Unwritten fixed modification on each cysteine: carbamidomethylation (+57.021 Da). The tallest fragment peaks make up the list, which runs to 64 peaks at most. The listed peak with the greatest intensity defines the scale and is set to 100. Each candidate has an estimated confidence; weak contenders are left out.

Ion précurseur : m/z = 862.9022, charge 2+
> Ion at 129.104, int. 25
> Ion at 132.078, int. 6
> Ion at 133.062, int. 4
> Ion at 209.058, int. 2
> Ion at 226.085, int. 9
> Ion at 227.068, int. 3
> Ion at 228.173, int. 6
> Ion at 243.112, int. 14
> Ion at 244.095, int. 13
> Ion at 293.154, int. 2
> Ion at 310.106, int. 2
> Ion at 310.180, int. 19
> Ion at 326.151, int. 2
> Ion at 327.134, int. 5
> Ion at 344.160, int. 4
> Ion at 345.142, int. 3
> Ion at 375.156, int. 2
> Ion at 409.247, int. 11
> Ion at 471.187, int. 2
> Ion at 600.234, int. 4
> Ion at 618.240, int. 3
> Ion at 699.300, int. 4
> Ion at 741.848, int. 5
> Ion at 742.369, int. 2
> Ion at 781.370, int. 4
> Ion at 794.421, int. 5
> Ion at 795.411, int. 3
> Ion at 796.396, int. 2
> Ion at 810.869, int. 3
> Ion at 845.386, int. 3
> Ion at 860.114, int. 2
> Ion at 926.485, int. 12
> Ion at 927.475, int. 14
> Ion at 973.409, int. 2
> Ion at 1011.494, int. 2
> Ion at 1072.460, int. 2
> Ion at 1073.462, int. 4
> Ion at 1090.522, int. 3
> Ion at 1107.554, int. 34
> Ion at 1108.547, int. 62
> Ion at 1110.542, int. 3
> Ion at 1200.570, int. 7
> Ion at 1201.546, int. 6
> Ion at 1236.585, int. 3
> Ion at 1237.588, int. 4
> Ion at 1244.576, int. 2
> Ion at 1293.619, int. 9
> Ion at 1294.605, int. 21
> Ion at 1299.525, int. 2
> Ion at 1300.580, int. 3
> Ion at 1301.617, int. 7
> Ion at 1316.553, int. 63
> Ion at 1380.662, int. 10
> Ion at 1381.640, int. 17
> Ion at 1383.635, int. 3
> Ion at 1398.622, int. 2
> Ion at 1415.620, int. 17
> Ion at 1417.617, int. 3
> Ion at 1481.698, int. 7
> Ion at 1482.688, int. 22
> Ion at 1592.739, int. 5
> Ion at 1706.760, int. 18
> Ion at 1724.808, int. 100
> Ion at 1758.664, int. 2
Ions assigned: y2+ = 310.180, y3+ = 409.247, y6+ = 795.411, y8+ = 1011.494, y9+ = 1108.547, y10+ = 1237.588, y11+ = 1294.605, y12+ = 1381.640, y13+ = 1482.688, y13++ = 741.848, b2+ = 243.112, b3+ = 344.160, b12+ = 1316.553, b13+ = 1415.620, y2-NH3+ = 293.154, y9-H2O+ = 1090.522, y14-H2O+ = 1592.739, b2-NH3+ = 226.085, b3-H2O+ = 326.151, b3-NH3+ = 327.134, b5-NH3+ = 471.187, b6-NH3+ = 600.234, b12-NH3+ = 1299.525, internal VK = 228.173, internal TSGE = 375.156
ID: NQTSGEPSERN[Deamidated]DVKY
Est. probability: 90%
Lower-ranked matches: none
Mods: deamidation on N11
Elemental formula: C70H109N21O30
Monoisotopic mass: 1723.7649 Da
Matched intensity: 47%
Bond coverage: 9 of 14
Neutral mass: 1723.790 Da
Residues the ladder does not order: N1-Q2, S8-E9, R10-D12, K14-Y15

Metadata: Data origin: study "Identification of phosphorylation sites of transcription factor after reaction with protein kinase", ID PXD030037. The material is from Malus domestica. Digestion of the proteins employed chymotrypsin. MS instrument: Q Exactive.